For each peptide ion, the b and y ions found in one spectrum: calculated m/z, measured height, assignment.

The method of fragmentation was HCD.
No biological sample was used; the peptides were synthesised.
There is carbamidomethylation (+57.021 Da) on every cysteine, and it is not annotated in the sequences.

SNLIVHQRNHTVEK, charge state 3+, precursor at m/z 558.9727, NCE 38
147.113 17 y1
202.082 100 b2
276.155 19 y2
307.169 1 y5²⁺
315.166 29 b3
375.224 11 y3
442.241 2 y7²⁺
474.772 1 b8²⁺
476.271 9 y4
506.270 5 y8²⁺
527.319 1 b5
574.800 36 y9²⁺
600.323 3 b10²⁺
613.330 4 y5
624.334 41 y10²⁺
664.378 8 b6
680.876 26 y11²⁺
700.381 1 b12²⁺
727.373 4 y6
737.418 18 y12²⁺
764.903 1 b13²⁺
794.439 2 y13²⁺
883.474 6 y7
1011.533 10 y8
1062.580 1 b9
1148.592 7 y9
1247.660 3 y10

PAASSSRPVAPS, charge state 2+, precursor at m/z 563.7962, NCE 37
106.050 1 y1
169.097 61 b2
203.103 50 y2
240.134 19 b3
274.140 6 y3
327.166 4 b4
329.169 3 b7²⁺
377.696 2 b8²⁺
414.198 1 b5
427.230 4 b9²⁺
462.749 4 b10²⁺
470.261 4 y5
511.275 1 b11²⁺
626.362 3 y6
657.331 7 b7
713.394 12 y7
754.384 1 b8
800.426 30 y8
853.453 9 b9
887.458 53 y9
924.490 30 b10
958.495 100 y10
1029.532 79 y11

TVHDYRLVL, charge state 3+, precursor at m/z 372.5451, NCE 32
132.102 97 y1
201.123 25 b2
338.182 14 b3
386.690 100 b6²⁺
443.233 14 b7²⁺
458.256 30 y7²⁺
663.419 23 y5
772.374 13 b6
778.446 40 y6
885.458 11 b7

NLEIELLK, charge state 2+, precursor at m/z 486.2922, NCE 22
147.113 5 y1
228.134 50 b2
260.197 5 y2
308.207 1 y5²⁺
357.177 13 b3
372.729 1 y6²⁺
373.281 4 y3
429.271 10 y7²⁺
470.261 2 b4
502.324 10 y4
615.408 34 y5
712.388 1 b6
744.450 100 y6
825.472 1 b7
857.534 4 y7

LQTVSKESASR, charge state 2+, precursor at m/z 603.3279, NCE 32
175.119 6 y1
242.150 53 b2
333.188 2 y3
343.198 22 b3
382.698 9 y7²⁺
420.220 15 y4
432.233 6 y8²⁺
482.757 39 y9²⁺
516.272 1 b10²⁺
546.786 21 y10²⁺
549.263 18 y5
677.358 20 y6
764.390 76 y7
863.458 32 y8
964.506 100 y9